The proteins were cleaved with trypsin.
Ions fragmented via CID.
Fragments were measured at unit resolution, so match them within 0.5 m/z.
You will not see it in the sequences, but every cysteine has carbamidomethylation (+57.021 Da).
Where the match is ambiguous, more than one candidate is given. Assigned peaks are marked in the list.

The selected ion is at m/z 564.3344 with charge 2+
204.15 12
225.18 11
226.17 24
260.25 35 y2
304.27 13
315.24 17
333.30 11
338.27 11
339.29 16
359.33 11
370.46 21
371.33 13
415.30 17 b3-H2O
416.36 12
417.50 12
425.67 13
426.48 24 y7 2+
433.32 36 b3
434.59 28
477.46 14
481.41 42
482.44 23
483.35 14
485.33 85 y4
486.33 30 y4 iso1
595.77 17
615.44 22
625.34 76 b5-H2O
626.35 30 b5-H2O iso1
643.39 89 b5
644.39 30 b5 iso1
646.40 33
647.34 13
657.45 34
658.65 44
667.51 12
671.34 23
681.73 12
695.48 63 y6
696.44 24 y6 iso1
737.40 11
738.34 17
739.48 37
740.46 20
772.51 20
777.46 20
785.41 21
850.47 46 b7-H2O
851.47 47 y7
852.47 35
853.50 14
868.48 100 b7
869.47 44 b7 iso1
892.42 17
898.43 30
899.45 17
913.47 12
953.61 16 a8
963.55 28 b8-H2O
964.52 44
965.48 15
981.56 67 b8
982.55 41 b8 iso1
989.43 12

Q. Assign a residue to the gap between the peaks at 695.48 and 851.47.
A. A difference of 155.99 is observed; it matches arginine (R), residue mass 156.10.

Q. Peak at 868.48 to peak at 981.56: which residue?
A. The gap equals 113.08 and corresponds to leucine or isoleucine (L/I), which has a residue mass of 113.08.

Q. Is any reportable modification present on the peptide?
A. The answer is no.

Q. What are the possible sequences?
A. EFRPLPQLK
Estimated confidence: firm, 98%

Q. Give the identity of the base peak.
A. The m/z 868.48 peak is b7, meaning the first 7 residues (EFRPLPQ), charge 1+.

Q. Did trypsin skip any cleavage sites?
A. No missed sites.